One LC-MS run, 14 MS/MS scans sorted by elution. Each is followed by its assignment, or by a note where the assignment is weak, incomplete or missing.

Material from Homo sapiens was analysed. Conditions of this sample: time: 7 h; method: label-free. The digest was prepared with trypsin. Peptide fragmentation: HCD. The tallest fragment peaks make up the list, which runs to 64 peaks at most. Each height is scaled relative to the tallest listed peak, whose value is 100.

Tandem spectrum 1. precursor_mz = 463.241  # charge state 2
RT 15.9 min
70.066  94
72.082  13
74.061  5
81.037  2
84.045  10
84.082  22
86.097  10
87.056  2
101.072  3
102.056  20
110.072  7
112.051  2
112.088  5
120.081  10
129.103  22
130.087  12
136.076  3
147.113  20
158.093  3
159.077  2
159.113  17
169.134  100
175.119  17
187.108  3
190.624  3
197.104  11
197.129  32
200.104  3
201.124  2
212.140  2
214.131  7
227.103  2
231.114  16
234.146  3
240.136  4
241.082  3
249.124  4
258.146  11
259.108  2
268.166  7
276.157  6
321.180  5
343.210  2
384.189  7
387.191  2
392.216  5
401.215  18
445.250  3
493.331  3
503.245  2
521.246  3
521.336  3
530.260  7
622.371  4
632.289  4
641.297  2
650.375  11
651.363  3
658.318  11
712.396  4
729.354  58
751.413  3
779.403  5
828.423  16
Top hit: PVAQEPER [99%]
Mods: none; Cleavages seen: 6 of 7; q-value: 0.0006; Protein: Remodeling and spacing factor 1 (RSF1, Q96T23); Order taken from the database: P6-E7
Annotated peaks: {"y1 +R": 175.12, "y3 +PE": 401.22, "y4 +E": 530.26, "y5 +Q": 658.32, "y6 +A": 729.35, "y7 +V": 828.42, "b2 +PV": 197.13, "b3 +A": 268.17, "y1-NH3": 158.09, "y3-NH3": 384.19, "y5-NH3": 641.30, "a2": 169.13, "int AQ": 200.10, "int EP": 227.10, "imm. P": 70.07, "imm. V": 72.08, "imm. E-H2O": 84.05, "imm. Q": 101.07, "imm. E": 102.06, "imm. R-NH3": 112.09}

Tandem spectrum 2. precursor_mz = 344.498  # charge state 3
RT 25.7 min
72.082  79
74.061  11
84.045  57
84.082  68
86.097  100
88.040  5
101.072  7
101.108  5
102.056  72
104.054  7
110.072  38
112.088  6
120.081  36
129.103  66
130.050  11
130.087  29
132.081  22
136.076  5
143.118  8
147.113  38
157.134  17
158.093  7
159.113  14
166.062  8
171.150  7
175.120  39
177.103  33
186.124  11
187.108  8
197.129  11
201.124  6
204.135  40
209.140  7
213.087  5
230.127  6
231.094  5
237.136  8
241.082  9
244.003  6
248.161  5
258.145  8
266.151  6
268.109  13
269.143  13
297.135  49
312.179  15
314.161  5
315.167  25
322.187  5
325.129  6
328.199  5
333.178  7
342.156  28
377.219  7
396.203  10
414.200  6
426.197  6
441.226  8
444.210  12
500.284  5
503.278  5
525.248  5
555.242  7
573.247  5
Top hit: [+57.0215]-FHVEEEGK [85%]; or FH[+57.0215]VEEEGK [5%]
Mods: carbamidomethylation on the N-terminus; Cleavages seen: 6 of 7; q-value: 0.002; Order taken from the database: none
Annotated peaks for the leading candidate: {"y1 +K": 147.11, "y1++": 74.06, "y2 +G": 204.14, "y3 +E": 333.18, "y7++": 414.20, "b2 +[+57.0215]-FH": 342.16, "b3 +V": 441.23, "y1-H2O": 129.10, "y1-NH3": 130.09, "y2-H2O": 186.12, "y2-NH3": 187.11, "y3-H2O": 315.17, "y4-H2O": 444.21, "a1": 177.10, "a2": 314.16, "imm. V": 72.08, "imm. E-H2O": 84.05, "imm. K-NH3": 84.08, "imm. K": 101.11, "imm. E": 102.06, "imm. H": 110.07, "imm. F": 120.08}

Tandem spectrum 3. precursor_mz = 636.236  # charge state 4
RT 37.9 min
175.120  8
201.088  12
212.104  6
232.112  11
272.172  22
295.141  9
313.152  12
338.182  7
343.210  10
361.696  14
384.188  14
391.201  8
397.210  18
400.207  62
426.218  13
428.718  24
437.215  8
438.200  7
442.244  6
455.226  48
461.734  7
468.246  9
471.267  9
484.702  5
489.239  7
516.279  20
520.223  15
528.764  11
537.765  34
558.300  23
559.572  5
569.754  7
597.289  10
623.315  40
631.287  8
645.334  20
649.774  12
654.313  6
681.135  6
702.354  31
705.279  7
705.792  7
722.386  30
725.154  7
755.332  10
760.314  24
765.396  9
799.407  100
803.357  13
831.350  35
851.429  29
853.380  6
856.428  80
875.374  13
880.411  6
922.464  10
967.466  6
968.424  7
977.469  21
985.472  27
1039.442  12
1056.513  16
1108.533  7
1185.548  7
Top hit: DNPTEDVEYQC[+57.0215]VADNC[+57.0215]HSHAK and an iron(III) ion in place of three protons (+52.911 Da), position not fixed by the fragments [40%]; or other [60%]
Annotated peaks: {"y4": 442.24, "y7 +NC[+57.0215]H": 853.38, "y8++ +D": 484.70, "y9 +A": 1039.44, "y9++": 520.22, "y10++ +V": 569.75, "y11++ +C[+57.0215]": 649.77, "b6": 725.15, "y3-NH3": 338.18, "y12-NH3++": 705.28}

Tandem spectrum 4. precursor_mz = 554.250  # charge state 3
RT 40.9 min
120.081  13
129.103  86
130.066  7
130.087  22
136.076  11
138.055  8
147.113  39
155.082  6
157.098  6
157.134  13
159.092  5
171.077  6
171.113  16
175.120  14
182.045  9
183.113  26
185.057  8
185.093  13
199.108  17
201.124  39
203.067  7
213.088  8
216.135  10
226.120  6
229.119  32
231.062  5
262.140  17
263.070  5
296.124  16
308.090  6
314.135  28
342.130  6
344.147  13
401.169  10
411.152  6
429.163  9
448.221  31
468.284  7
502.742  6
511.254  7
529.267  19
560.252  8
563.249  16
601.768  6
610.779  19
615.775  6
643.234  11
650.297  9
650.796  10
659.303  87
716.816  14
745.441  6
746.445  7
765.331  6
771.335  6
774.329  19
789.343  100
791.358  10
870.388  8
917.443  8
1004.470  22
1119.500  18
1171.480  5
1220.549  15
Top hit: IDDPTDSKPEDWDK [99%]
Mods: none; Cleavages seen: 12 of 13; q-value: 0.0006; Protein: Calreticulin (CALR, P27797); Order taken from the database: P9-E10
Annotated peaks: {"y1 +K": 147.11, "y2 +D": 262.14, "y3 +W": 448.22, "y4 +D": 563.25, "y6 +PE": 789.34, "y7 +K": 917.44, "y8 +S": 1004.47, "y8++": 502.74, "y9 +D": 1119.50, "y9++": 560.25, "y10 +T": 1220.55, "y10++": 610.78, "y11++ +P": 659.30, "y12++ +D": 716.82, "y13++ +D": 774.33, "b2 +ID": 229.12, "b3 +D": 344.15, "y1-H2O": 129.10, "y1-NH3": 130.09, "y6-H2O": 771.34, "y10-H2O++": 601.77, "y11-H2O++": 650.30, "y11-NH3++": 650.80, "y13-H2O++": 765.33, "a2": 201.12, "int PT-CO": 171.11, "int DS-H2O": 185.06, "int DP-CO": 185.09, "int PT": 199.11, "int DS": 203.07, "int DP": 213.09, "int SK": 216.14, "int DD": 231.06, "int DPT-H2O": 296.12, "int DPT": 314.14, "int PED": 342.13, "int PTDS": 401.17, "int DDPT": 429.16, "int PTDSK": 529.27, "int PEDWD": 643.23, "imm. W": 159.09}

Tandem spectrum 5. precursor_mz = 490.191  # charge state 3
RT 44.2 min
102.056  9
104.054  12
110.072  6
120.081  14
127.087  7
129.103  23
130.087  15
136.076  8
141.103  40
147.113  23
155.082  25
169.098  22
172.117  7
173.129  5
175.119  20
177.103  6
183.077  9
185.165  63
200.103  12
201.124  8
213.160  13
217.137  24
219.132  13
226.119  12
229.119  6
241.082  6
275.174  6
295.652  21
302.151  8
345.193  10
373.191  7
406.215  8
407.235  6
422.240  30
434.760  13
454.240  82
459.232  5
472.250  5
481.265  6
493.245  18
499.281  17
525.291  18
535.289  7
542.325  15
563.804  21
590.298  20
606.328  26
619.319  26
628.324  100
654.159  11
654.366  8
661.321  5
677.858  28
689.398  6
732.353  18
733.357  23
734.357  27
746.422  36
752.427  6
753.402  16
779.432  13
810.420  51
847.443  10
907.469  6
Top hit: DQDLEPGAPSMGAK + an iron(III) ion in place of three protons (+52.911 Da) (site open) [40%]; or other [60%]
Annotated peaks: {"y1 +K": 147.11, "y3 +GA": 275.17, "y4 +M": 406.22, "y5 +S": 493.25, "y6 +P": 590.30, "y6++": 295.65, "b5": 654.16, "y1-H2O": 129.10, "y1-NH3": 130.09, "y2-NH3": 201.12, "imm. E": 102.06, "imm. M": 104.05}

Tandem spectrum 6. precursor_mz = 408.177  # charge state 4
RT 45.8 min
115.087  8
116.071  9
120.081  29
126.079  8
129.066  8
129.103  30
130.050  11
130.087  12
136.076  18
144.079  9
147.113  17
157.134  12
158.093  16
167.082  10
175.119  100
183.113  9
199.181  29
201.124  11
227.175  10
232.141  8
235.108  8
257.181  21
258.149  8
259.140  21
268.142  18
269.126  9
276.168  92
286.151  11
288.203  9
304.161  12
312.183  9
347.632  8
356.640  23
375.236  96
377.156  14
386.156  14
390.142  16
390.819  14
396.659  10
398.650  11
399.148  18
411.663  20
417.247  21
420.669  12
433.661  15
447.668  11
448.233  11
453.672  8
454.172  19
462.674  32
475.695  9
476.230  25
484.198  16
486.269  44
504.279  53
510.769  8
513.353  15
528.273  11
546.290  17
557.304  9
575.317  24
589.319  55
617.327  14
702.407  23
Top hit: ERESLQQMAEVTR plus an iron(III) ion in place of three protons (+52.911 Da), site not determined [90%]
Protein: Glucosidase 2 subunit beta (PRKCSH, P14314)
Annotated peaks: {"y1 +R": 175.12, "y2 +T": 276.17, "y3 +V": 375.24, "y4 +E": 504.28, "y5 +A": 575.32, "b2 +ER": 286.15, "b7++": 462.67, "y1-NH3": 158.09, "y2-NH3": 259.14, "y4-H2O": 486.27, "y5-H2O": 557.30, "b2-H2O": 268.14, "b2-NH3": 269.13, "b7-H2O++": 453.67, "int SL-H2O": 183.11, "int SL": 201.12}

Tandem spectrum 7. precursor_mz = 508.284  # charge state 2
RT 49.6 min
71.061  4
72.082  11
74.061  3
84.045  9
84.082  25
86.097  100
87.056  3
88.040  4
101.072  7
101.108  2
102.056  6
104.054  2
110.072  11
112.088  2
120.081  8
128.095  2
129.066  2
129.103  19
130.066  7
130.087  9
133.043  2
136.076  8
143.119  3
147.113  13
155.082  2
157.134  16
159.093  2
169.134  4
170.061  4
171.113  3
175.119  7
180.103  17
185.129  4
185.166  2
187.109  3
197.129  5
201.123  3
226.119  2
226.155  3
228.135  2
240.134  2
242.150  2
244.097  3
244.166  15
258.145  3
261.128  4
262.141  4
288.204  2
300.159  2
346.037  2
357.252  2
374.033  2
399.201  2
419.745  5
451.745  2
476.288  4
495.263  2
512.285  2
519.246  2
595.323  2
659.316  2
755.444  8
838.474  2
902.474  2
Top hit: IM[+15.9949]GNLNLPK [99%]
Mods: oxidation on M2; Cleavages seen: 5 of 8; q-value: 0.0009; Protein: Persulfide dioxygenase ETHE1, mitochondrial (ETHE1, O95571); Order taken from the database: G3-N6
Annotated peaks: {"y1 +K": 147.11, "y2 +P": 244.17, "y3 +L": 357.25, "y7": 755.44, "y8 +M[+15.9949]": 902.47, "y8++": 451.75, "b2 +IM[+15.9949]": 261.13, "b6": 659.32, "y1-H2O": 129.10, "y1-NH3": 130.09, "y2-H2O": 226.16, "y8-CH4SO++": 419.75, "b2-CH4SO": 197.13, "b6-CH4SO": 595.32, "prec-CH4SO++": 476.29, "int GNLN": 399.20, "imm. K-NH3": 84.08, "imm. L/I": 86.10, "imm. N": 87.06, "imm. K": 101.11, "imm. M": 104.05}

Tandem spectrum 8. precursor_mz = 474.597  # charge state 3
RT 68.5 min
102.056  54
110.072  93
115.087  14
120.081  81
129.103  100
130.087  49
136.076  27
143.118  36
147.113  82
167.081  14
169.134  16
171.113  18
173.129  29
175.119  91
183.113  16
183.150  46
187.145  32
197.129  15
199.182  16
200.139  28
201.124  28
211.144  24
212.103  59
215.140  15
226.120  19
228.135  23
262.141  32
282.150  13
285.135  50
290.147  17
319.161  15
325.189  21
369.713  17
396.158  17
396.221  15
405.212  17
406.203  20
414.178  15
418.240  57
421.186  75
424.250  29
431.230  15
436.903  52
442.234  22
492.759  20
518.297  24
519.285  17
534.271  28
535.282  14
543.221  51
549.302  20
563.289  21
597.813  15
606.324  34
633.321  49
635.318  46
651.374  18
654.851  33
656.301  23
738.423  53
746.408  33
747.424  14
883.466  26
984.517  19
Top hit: LPNLTHLNLSGN[+0.9840]K [90%]; or LPNLTHLN[+0.9840]LSGNK [5%]
Mods: deamidation on N12; Cleavages seen: 11 of 12; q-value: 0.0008; Protein: Acidic leucine-rich nuclear phosphoprotein 32 family member B (ANP32B, Q92688); Order taken from the database: L9-S10
Annotated peaks for the leading candidate: {"y1 +K": 147.11, "y2 +N[+0.9840]": 262.14, "y3 +G": 319.16, "y5 +LS": 519.29, "y6 +N": 633.32, "y7 +L": 746.41, "y8 +H": 883.47, "y8++": 442.23, "y9 +T": 984.52, "y9++": 492.76, "y10++ +L": 549.30, "y11++ +N": 606.32, "y12++ +P": 654.85, "y12+++": 436.90, "b2 +LP": 211.14, "b3 +N": 325.19, "y1-H2O": 129.10, "y1-NH3": 130.09, "y11-NH3++": 597.81, "a2": 183.15, "imm. H": 110.07}

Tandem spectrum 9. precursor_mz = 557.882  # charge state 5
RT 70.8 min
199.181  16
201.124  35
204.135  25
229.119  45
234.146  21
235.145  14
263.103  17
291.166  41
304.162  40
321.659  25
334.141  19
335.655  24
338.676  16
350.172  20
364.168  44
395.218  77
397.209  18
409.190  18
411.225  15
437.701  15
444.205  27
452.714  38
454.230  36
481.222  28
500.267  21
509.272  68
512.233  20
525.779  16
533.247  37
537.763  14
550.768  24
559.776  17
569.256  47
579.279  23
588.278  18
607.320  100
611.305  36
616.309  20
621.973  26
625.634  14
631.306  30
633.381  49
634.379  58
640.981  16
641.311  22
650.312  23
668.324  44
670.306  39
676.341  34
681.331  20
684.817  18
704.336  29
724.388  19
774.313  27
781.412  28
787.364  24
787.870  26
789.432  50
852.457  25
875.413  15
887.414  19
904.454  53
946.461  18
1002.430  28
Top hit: DRFNHFSLTLNTNHGHILVDYSK[+57.0215] [20%]; or DRFNHFSLTLNTNHGH[+57.0215]ILVDYSK [20%]; or DRFNHFSLTLNTNH[+57.0215]GHILVDYSK [20%]; or DRFNHFSLTLNTNHGHILVD[+57.0215]YSK [10%]; or other [30%]
Annotated peaks for the leading candidate: {"y1 +K[+57.0215]": 204.14, "y2 +S": 291.17, "y3 +Y": 454.23, "y4 +D": 569.26, "y5 +V": 668.32, "y6 +L": 781.41, "b4": 533.25, "b5 +H": 670.31, "b5++": 335.66, "b6++ +F": 409.19, "b7++ +S": 452.71, "b9++ +LT": 559.78, "b10++ +L": 616.31, "b16++": 946.46, "b16+++": 631.31, "y5-H2O": 650.31, "b9-H2O++": 550.77, "b10-H2O++": 607.32}

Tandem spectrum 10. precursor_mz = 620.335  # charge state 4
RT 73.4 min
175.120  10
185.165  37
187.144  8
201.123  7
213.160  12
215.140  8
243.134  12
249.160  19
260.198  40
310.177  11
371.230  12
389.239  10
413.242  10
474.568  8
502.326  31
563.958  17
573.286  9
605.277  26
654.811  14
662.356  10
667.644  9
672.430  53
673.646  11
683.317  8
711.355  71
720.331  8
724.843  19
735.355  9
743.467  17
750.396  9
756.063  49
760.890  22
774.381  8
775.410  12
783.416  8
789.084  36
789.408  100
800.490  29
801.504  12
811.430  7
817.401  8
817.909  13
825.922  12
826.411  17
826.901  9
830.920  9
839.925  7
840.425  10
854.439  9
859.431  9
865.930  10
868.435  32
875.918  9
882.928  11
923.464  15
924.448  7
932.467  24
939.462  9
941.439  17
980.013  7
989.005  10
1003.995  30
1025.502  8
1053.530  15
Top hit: IVSRPEELRED[-18.0106]DVGTGAGLLEIK [40%]; or IVSRPEELREDD[-18.0106]VGTGAGLLEIK [40%]; or IVSRPEELRE[-18.0106]DDVGTGAGLLEIK [10%]; or other [10%]
Protein: T-complex protein 1 subunit gamma (CCT3, P49368)
Annotated peaks for the leading candidate: {"y2 +IK": 260.20, "y3 +E": 389.24, "y4 +L": 502.33, "y6 +GL": 672.43, "y7 +A": 743.47, "y8 +G": 800.49, "y21+++": 756.06, "y22+++ +V": 789.08, "b2 +IV": 213.16, "b7": 811.43, "b12++": 711.36, "b12+++": 474.57, "b13++ +V": 760.89, "b14++ +G": 789.41, "b15++ +T": 839.93, "b16++ +G": 868.44, "b18++ +AG": 932.47, "b19++ +L": 989.01, "y3-H2O": 371.23, "b15-H2O++": 830.92, "b16-H2O++": 859.43, "b18-H2O++": 923.46, "a2": 185.17, "int EL-CO": 215.14, "int EL": 243.13, "int GLLE": 413.24, "b15++ M+1": 840.43}

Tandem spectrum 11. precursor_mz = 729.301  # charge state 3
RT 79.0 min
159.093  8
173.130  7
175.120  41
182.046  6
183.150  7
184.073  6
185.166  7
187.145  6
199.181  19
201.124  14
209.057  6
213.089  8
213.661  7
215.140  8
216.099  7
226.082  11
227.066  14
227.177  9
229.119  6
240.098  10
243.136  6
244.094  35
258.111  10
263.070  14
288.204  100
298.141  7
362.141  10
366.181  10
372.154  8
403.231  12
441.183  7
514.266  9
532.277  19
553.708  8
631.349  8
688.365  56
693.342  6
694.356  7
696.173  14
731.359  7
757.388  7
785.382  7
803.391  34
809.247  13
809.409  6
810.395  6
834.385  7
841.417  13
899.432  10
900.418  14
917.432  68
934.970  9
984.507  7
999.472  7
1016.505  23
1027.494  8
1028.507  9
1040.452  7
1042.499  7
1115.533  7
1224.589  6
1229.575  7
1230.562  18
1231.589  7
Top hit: DQQEAALVDM[+15.9949]VNDGVEDLR plus an iron(III) ion in place of three protons (+52.911 Da), site not determined [90%]
Protein: Glutathione S-transferase P (GSTP1, P09211)
Annotated peaks: {"y1 +R": 175.12, "y2 +L": 288.20, "y3 +D": 403.23, "y4 +E": 532.28, "y5 +V": 631.35, "y6 +G": 688.37, "y7 +D": 803.39, "y8 +N": 917.43, "y9 +V": 1016.51, "b2 +DQ": 244.09, "b3 +Q": 372.15, "y4-H2O": 514.27, "y7-H2O": 785.38, "y8-H2O": 899.43, "y8-NH3": 900.42, "y9-NH3": 999.47, "b2-H2O": 226.08, "b2-NH3": 227.07, "a2": 216.10, "int VE-CO": 201.12, "int VE": 229.12, "int DM[+15.9949]": 263.07, "int VDM[+15.9949]": 362.14}

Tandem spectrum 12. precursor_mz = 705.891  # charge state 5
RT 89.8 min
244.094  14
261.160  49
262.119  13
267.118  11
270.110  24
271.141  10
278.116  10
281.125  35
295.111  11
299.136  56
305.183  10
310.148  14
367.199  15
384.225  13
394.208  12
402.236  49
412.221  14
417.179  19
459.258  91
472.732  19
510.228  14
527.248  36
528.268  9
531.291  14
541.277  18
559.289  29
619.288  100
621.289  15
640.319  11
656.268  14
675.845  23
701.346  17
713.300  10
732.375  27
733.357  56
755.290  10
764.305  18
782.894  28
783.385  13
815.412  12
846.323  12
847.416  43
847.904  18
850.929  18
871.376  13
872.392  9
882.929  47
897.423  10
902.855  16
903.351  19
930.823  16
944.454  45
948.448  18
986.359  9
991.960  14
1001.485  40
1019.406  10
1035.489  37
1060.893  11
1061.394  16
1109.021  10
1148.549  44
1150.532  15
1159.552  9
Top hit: LFPNSLDQTDMHGDSEYNIM[+15.9949]FGPDIC[+57.0215]GPGTK plus an iron(III) ion in place of three protons (+52.911 Da), site not determined [30%]; or LFPNSLDQTDM[+15.9949]HGDSEYNIMFGPDIC[+57.0215]GPGTK with an iron(III) ion in place of three protons (+52.911 Da) (unlocalised) [10%]; or other [60%]
Annotated peaks for the leading candidate: {"y3 +GTK": 305.18, "y4 +P": 402.24, "y5 +G": 459.26, "y6 +C[+57.0215]": 619.29, "y6++": 310.15, "y7 +I": 732.38, "y9 +PD": 944.45, "y9++": 472.73, "y10 +G": 1001.49, "y11 +F": 1148.55, "b2 +LF": 261.16, "b5 +PNS": 559.29, "b13++": 755.29, "y4-H2O": 384.23, "b5-H2O": 541.28, "a5": 531.29, "int GPD": 270.11, "int PNS-H2O": 281.13, "int PNS": 299.14, "int PNSL": 412.22, "int FGPD": 417.18, "int PNSLD": 527.25}

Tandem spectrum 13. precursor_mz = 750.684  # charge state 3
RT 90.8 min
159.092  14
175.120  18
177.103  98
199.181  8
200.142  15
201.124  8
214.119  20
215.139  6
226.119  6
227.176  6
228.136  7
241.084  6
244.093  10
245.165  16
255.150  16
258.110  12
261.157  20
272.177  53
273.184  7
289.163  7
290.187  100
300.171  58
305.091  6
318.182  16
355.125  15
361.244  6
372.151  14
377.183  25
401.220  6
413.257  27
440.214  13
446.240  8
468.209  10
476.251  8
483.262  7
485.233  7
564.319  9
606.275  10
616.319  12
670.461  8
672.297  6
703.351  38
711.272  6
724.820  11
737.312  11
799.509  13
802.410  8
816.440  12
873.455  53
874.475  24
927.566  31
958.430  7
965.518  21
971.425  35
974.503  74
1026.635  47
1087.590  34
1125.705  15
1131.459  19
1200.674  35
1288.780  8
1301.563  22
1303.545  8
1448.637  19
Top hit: [+57.0215]-FIQENIFGIC[+57.0215]PHMTEDNK [65%]; or other [35%]
Annotated peaks: {"y2 +NK": 261.16, "y5 +TED": 606.28, "y6 +M": 737.31, "y8 +PH": 971.43, "y9 +C[+57.0215]": 1131.46, "y11 +GI": 1301.56, "y12 +F": 1448.64, "y12++": 724.82, "b2 +[+57.0215]-FI": 318.18, "b3 +Q": 446.24, "b6 +ENI": 802.41, "y16-NH3++": 958.43, "b2-H2O": 300.17, "b5-NH3": 672.30, "a1": 177.10, "a2": 290.19, "int QEN": 372.15, "int IQEN": 485.23}

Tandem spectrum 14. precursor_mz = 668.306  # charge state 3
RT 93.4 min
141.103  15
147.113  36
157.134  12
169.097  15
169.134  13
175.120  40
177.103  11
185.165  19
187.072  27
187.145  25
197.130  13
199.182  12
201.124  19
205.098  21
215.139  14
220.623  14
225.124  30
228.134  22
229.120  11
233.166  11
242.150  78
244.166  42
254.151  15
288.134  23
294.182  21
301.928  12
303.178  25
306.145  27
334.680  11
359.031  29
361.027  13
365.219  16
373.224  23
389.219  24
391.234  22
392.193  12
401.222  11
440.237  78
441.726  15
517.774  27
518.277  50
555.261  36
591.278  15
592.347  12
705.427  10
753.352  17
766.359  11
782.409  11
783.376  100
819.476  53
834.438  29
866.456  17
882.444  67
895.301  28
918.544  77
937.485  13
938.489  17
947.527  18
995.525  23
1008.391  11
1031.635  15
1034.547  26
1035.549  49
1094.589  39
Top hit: LQQELDDLLVDLDHQR and an iron(III) ion in place of three protons (+52.911 Da), position not fixed by the fragments [90%]
Protein: Myosin-9 (MYH9, P35579)
Annotated peaks: {"y1 +R": 175.12, "y2 +Q": 303.18, "y3 +H": 440.24, "y3++": 220.62, "y4 +D": 555.26, "y5++ +L": 334.68, "y6 +D": 783.38, "y6++": 392.19, "y7 +V": 882.44, "y7++": 441.73, "y8 +L": 995.53, "b2 +LQ": 242.15, "b7": 895.30, "b8 +L": 1008.39, "b2-NH3": 225.12}